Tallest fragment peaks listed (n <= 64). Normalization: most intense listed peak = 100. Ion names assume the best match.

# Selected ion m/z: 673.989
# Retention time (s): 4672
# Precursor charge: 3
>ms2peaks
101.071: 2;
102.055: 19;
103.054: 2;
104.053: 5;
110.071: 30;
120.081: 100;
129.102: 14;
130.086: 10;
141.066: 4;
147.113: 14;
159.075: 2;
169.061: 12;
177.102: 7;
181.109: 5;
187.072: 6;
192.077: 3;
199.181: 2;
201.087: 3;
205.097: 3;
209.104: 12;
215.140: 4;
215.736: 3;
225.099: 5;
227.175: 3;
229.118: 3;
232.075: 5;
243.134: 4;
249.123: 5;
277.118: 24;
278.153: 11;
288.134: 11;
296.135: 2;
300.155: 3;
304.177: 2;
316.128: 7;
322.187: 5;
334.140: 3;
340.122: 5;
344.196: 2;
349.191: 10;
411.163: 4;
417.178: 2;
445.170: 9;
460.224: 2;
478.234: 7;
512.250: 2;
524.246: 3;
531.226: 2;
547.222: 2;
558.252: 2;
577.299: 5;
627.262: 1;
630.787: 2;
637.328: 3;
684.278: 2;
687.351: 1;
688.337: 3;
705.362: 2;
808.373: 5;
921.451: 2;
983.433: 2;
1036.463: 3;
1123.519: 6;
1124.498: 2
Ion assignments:
- y1, 147.113
- y2, 278.153
- y3, 349.191
- y4, 478.234
- y5, 577.299
- y6, 705.362
- y7, 808.373
- y8, 921.451
- y10, 1123.519
- y11²⁺, 630.787
- b2, 187.072
- b3, 334.140
- y1-H2O, 129.102
- y1-NH3, 130.086
- y4-H2O, 460.224
- y6-H2O, 687.351
- y6-NH3, 688.337
- b2-H2O, 169.061
- b3-H2O, 316.128
- b4-H2O, 445.170
- b5-H2O, 558.252
- a1, 102.055
- a2, 159.075
- internal GF-CO, 177.102
- internal AH-CO, 181.109
- internal IL-CO, 199.181
- internal EA, 201.087
- internal GF, 205.097
- internal AH, 209.104
- internal EI-CO, 215.140
- internal HS, 225.099
- internal IL, 227.175
- internal DI, 229.118
- internal CQ, 232.075
- internal EI, 243.134
- internal FE-CO, 249.123
- internal FE, 277.118
- internal AHS, 296.135
- internal VEA, 300.155
- internal LAH, 322.187
- internal AHSD, 411.163
- imm Q, 101.071
- imm M, 104.053
- imm H, 110.071
- imm F, 120.081
Proposed sequence: EGFEILAHSDICQVEAMK [secure]
Elemental formula: C87H138N22O29S2
Theoretical neutral mass: 2018.9441 Da
Matched intensity: 87%
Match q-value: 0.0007
From protein: GMP synthase [glutamine-hydrolyzing] subunit A (guaAA, Q58970)
Position in protein: 134-151
Neutral mass: 2018.945 Da

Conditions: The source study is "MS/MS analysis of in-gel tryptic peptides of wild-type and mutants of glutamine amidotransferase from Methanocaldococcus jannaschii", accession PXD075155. Derived from Methanocaldococcus jannaschii. Conditions of this sample: material: purified recombinant glutamine amidotransferase, in-gel tryptic peptides; genotype: D110N substitution. Digestion enzyme: trypsin. Spectra from Q Exactive HF.